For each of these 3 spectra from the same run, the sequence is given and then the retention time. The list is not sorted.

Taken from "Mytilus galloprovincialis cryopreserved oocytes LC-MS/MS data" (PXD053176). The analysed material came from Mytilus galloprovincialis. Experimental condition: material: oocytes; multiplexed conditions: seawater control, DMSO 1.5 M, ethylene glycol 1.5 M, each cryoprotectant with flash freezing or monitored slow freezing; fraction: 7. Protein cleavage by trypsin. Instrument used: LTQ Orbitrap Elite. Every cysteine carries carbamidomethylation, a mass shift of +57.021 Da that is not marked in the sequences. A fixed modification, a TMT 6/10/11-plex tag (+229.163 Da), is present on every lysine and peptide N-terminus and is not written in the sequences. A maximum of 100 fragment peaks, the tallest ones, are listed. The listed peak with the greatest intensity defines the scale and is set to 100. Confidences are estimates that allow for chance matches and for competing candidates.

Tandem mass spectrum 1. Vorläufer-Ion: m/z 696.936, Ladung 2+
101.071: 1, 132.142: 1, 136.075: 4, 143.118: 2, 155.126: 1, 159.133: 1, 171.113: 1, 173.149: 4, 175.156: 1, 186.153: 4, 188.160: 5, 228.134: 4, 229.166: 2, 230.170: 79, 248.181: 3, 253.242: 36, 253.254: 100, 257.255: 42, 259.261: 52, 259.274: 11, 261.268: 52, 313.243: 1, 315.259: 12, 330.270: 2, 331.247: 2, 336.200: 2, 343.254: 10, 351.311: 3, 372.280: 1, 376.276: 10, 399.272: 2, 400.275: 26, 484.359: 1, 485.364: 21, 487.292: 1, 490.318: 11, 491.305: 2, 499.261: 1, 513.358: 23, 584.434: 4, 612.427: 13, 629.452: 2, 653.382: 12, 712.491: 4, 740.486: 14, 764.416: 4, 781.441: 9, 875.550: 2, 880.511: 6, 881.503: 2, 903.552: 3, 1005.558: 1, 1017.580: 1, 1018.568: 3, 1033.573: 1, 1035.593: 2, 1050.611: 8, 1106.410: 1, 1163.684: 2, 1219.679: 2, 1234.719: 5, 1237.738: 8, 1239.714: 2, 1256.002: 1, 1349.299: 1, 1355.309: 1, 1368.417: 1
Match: LGIVQYNK 99%
Matched peaks:
  101.07 Q immonium
  136.08 Y immonium
  230.17 whole tag
  315.26 a1
  343.25 b1
  372.28 a2
  376.28 y1
  400.28 b2
  485.36 a3
  490.32 y2
  513.36 b3
  584.43 a4
  612.43 b4
  653.38 y3
  712.49 a5
  740.49 b5
  764.42 y4-17
  781.44 y4
  875.55 a6
  880.51 y5
  903.55 b6
  1050.61 y7
tR = 110.0 min

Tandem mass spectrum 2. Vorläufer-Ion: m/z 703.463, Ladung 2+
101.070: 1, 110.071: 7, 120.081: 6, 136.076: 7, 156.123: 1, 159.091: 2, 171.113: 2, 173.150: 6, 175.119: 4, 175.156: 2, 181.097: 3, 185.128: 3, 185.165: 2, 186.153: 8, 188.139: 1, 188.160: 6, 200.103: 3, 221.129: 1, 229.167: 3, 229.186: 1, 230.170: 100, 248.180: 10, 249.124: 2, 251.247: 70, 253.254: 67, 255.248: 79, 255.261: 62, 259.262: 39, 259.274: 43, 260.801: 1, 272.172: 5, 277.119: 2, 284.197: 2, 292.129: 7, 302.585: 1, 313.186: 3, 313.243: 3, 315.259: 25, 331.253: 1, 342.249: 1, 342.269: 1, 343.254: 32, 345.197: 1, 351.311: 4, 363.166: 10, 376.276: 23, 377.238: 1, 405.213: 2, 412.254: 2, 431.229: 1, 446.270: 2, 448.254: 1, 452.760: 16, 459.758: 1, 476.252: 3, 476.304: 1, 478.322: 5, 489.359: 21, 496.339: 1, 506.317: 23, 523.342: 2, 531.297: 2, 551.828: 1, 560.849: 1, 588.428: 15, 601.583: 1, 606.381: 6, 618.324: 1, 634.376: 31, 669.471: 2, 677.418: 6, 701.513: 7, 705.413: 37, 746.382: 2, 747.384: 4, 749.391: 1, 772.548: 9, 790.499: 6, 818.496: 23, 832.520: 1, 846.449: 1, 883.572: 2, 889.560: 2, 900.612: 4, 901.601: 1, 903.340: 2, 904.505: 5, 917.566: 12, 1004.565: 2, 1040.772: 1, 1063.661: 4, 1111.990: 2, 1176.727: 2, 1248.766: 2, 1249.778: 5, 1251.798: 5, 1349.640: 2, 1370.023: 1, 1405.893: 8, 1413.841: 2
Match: LYQAIVLK 99%
Matched peaks:
  101.07 Q immonium
  136.08 Y immonium
  230.17 whole tag
  284.20 internal AIV
  313.19 internal QAI
  315.26 a1
  343.25 b1
  363.17 internal YQA
  376.28 y1
  412.25 internal QAIV
  476.25 internal YQAI
  478.32 a2
  489.36 y2
  506.32 b2
  588.43 y3
  606.38 a3
  634.38 b3
  677.42 a4
  701.51 y4
  705.41 b4
  772.55 y5
  790.50 a5
  818.50 b5
  900.61 y6
  917.57 b6
  1063.66 y7
tR = 136.0 min

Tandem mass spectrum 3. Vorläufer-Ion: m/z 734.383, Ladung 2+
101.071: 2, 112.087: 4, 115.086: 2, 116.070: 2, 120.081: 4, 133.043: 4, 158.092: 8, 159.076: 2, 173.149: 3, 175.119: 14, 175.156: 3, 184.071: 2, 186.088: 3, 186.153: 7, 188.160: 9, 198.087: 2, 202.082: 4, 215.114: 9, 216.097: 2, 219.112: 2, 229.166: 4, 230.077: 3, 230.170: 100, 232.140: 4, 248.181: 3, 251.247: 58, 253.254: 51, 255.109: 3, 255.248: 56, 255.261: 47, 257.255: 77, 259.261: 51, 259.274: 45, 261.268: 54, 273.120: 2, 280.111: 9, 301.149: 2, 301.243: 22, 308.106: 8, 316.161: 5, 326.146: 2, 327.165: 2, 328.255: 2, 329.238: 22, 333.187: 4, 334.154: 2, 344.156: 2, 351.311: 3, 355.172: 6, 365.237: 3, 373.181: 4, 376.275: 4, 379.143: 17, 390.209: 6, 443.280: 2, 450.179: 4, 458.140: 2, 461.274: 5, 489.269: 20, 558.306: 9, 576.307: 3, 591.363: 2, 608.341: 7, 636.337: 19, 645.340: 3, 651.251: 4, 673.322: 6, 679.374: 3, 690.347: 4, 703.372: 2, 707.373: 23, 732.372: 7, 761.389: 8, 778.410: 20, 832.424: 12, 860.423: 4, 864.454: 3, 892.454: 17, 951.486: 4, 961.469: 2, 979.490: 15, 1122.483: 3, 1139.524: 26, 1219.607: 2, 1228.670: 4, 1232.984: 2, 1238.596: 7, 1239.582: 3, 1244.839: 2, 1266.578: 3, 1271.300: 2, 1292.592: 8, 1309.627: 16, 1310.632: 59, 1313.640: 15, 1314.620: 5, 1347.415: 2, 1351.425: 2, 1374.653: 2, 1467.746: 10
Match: VCFAANSVGTGR 99%
Matched peaks:
  112.09 R-17 immonium
  120.08 F immonium
  133.04 C(cam) immonium
  158.09 y1-17
  175.12 y1
  198.09 internal GTG-18
  215.11 y2-17
  216.10 internal GTG
  230.17 whole tag
  232.14 y2
  255.11 internal ANS-18
  273.12 internal ANS
  301.15 internal NSV
  301.24 a1
  316.16 y3-17
  329.24 b1
  333.19 y3
  344.16 internal AANS
  373.18 y4-17
  379.14 internal CFA
  390.21 y4
  450.18 internal CFAA
  461.27 a2
  489.27 b2
  576.31 y6
  608.34 a3
  636.34 b3
  673.32 y7-17
  679.37 a4
  690.35 y7
  707.37 b4
  761.39 y8
  778.41 b5
  832.42 y9
  864.45 a6
  892.45 b6
  951.49 a7
  961.47 b7-18
  979.49 b7
  1139.52 y11
  1219.61 b10-17
  1467.75 p
tR = 92.2 min